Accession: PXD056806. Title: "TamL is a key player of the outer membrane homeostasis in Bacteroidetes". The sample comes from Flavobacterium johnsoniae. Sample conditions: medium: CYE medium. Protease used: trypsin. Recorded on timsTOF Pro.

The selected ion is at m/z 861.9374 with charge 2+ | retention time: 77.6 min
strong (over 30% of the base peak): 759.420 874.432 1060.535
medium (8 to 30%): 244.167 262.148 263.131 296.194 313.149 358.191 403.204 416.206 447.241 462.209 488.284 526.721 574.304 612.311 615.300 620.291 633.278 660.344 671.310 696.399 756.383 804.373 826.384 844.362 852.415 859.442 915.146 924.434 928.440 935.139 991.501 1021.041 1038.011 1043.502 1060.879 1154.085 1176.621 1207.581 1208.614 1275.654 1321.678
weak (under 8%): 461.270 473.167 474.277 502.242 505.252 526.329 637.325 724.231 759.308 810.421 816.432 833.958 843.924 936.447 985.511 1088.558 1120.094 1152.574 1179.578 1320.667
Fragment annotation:
a3: 244.167
y2: 262.148
b4: 403.204
int LFW: 447.241
y6: 660.344
y7: 759.420
y8: 874.432
y9-NH3: 1043.502
y9: 1060.535
y10: 1207.581
y11: 1320.667
Possible sequences:
1. LASMLFWDVNNGISR (confidence 0.99)
Elemental formula: C77H119N21O22S
Calculated monoisotopic mass: 1721.8559 Da
Mass error: +2.5 ppm
From protein: Urocanate hydratase (hutU, A0A1J7C8S5)
Location: 608-622
Species: Flavobacterium johnsoniae
Order taken from the database: L1-M4, N10-I13, S14-R15